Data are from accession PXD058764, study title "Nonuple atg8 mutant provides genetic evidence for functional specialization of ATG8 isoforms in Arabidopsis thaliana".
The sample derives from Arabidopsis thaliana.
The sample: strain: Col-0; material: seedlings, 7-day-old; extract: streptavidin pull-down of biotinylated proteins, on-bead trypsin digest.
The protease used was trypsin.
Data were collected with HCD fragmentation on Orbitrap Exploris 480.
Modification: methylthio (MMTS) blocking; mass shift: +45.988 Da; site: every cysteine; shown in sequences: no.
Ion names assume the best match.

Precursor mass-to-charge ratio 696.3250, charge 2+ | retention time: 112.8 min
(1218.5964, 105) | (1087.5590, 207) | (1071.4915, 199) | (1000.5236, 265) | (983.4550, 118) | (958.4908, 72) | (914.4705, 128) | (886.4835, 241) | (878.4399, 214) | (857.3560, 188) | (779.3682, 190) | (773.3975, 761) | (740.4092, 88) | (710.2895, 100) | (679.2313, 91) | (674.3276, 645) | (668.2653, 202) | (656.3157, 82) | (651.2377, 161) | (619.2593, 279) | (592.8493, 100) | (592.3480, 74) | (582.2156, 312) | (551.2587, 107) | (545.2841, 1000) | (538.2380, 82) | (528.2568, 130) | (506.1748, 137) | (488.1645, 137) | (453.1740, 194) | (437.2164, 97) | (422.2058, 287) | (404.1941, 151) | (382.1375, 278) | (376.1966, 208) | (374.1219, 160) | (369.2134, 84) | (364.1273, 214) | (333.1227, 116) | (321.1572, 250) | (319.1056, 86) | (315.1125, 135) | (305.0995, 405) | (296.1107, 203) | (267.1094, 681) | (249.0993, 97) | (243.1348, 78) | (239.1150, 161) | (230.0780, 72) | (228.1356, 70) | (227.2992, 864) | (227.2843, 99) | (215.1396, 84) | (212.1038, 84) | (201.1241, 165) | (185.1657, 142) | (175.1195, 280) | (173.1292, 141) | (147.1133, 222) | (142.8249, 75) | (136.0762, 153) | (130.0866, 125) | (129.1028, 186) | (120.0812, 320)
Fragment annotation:
175.1195 → y1
545.2841 → y4
674.3276 → y5
773.3975 → y6
886.4835 → y7
1000.5236 → y8
1087.5590 → y9
1218.5964 → y10
305.0995 → b2
506.1748 → b4
619.2593 → b5
528.2568 → y4-NH3
656.3157 → y5-H2O
374.1219 → b3-H2O
488.1645 → b4-H2O
315.1125 → int. MSN-H2O
333.1227 → int. MSN
Peptide candidates: {"(+42.01)-MMSNLVEPSWR": 0.99}
Modifications: acetylation on the N-terminus | Precursor error: -1.4 ppm | Intensity explained: 38% | Backbone bonds with an ion: 8 of 10 | Stretches of unproven order: P8-W10